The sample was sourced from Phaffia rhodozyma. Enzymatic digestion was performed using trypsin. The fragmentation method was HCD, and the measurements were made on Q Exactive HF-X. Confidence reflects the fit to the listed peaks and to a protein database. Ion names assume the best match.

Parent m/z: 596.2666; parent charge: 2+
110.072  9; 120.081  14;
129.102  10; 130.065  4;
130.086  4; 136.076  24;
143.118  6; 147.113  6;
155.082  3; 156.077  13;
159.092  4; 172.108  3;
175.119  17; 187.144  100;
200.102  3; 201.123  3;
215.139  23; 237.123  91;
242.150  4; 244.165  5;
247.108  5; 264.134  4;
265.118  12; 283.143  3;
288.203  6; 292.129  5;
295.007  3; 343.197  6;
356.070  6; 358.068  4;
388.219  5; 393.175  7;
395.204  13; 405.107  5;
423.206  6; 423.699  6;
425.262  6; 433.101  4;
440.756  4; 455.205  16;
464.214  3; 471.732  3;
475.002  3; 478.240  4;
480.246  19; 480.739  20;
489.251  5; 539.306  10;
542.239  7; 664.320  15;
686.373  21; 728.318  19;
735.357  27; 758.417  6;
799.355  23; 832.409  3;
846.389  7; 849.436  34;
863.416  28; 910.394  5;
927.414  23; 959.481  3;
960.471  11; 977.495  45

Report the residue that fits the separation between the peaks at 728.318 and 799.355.
They sit 71.037 apart, and that matches alanine (A) (residue mass 71.037).

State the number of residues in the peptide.
The peptide has 9 residues.

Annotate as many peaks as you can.
| m/z | ion |
|---|---|
| 175.119 | y1 +R |
| 395.204 | y3 +GY |
| 542.239 | y4 +M(ox) |
| 728.318 | y5 +W |
| 799.355 | y6 +A |
| 927.414 | y7 +Q |
| 265.118 | b2 +TY |
| 393.175 | b3 +Q |
| 464.214 | b4 +A |
| 478.240 | y4-CH4SO |
| 664.320 | y5-CH4SO |
| 735.357 | y6-CH4SO |
| 863.416 | y7-CH4SO |
| 910.394 | y7-NH3 |
| 247.108 | b2-H2O |
| 237.123 | a2 |
| 136.076 | immonium Y |
| 159.092 | immonium W |

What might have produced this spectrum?
TYQAWM(ox)GYR - very high, 99%

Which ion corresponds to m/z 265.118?
m/z 265.118 is assigned as b2, that is, the first 2 residues (TY), charge 1+.

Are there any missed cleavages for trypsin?
There are none.